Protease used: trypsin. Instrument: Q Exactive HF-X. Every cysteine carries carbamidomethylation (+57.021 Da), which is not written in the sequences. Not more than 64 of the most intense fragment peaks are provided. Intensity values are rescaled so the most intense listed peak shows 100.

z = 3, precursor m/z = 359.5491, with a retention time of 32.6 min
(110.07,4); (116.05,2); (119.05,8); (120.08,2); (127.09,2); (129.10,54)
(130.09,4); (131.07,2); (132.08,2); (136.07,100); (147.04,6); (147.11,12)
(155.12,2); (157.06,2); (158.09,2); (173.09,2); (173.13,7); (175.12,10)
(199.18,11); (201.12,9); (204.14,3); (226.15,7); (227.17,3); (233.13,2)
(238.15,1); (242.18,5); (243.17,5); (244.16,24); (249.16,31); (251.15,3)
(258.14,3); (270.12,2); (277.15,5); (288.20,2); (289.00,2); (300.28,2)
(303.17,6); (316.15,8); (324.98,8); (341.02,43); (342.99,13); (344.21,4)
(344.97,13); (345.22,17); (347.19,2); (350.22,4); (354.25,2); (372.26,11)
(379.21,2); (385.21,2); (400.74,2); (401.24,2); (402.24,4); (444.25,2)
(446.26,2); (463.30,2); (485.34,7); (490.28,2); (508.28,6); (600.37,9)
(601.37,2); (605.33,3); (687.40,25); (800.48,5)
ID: YILSDIKPK, 99%
Elemental formula: C51H85N11O14
Calculated monoisotopic mass: 1075.6277 Da
Precursor error: -2.1 ppm
Residues the ladder does not order: Y1-I2
Ion assignments: Y immonium 136.07, y1-H2O 129.10, a2 249.16, y6 687.40, y2 244.16, y1 147.11, int. IL-CO 199.18, y3 372.26, y5 600.37, int. LS 201.12, int. LSD 316.15, y4 485.34, int. LS-CO 173.13, y2-H2O 226.15, int. IK 242.18, b2 277.15, y4++ 243.17, y7 800.48, y6++ 344.21, y1-NH3 130.09, int. IL 227.17, y7++ 400.74, y3-H2O 354.25